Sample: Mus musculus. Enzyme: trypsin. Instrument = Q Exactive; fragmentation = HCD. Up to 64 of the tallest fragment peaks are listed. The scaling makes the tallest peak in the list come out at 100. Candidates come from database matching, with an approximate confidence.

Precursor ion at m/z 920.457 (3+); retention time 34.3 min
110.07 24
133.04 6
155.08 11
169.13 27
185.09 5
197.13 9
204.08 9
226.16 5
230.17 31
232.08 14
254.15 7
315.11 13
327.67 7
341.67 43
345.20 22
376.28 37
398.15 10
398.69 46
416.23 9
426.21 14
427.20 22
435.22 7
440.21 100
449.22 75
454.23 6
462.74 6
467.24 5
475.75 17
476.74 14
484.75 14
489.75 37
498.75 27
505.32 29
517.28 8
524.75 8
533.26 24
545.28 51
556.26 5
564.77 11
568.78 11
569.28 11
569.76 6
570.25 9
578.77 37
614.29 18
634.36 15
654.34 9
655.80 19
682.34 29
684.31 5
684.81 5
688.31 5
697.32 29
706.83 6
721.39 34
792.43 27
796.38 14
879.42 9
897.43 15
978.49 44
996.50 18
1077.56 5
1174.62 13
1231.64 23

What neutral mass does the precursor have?
The m/z less the proton mass (1.00728), all multiplied by 3, is 2758.349 Da.

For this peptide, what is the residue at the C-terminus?
K, lysine.

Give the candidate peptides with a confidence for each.
[+229.1629]-DAEHNTVC[+57.0215]ATTVGPVGEASEEK[+229.1629]
Probability: 0.99

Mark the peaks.
- 440.21: b6-H2O 2+
- 449.22: b6 2+
- 545.28: b3
- 398.69: b5 2+
- 978.49: y7
- 341.67: b4 2+
- 578.77: b8 2+
- 376.28: y1
- 489.75: y7 2+
- 721.39: y4
- 230.17: cleaved tag
- 682.34: b4
- 505.32: y2
- 792.43: y5
- 498.75: b7 2+
- 169.13: internal PV-CO
- 110.07: Imm-H
- 1231.64: y10
- 345.20: b1
- 655.80: b10-H2O 2+
- 614.29: b9 2+
- 996.50: b7
- 897.43: b6
- 634.36: y3
- 232.08: internal C[+57.0215]A
- 796.38: b5
- 1174.62: y9
- 155.08: internal GP
- 879.42: b6-H2O
- 416.23: b2
- 654.34: a4
- 204.08: internal C[+57.0215]A-CO
- 570.25: b8-NH3 2+
- 197.13: internal PV
- 517.28: a3
- 254.15: internal VGP
- 454.23: internal PVGEA
- 133.04: Imm-C(cam)
- 569.76: b8-H2O 2+
- 1077.56: y8

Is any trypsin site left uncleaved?
None present.

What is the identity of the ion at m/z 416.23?
The peak at m/z 416.23 comes from b2, that is, the first 2 residues (DA), charge 1+.

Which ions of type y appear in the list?
y1, y2, y3, y4, y5, y7, y8, y9 and y10.

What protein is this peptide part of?
Protein SON (Son, Q9QX47), residues 1573 to 1594.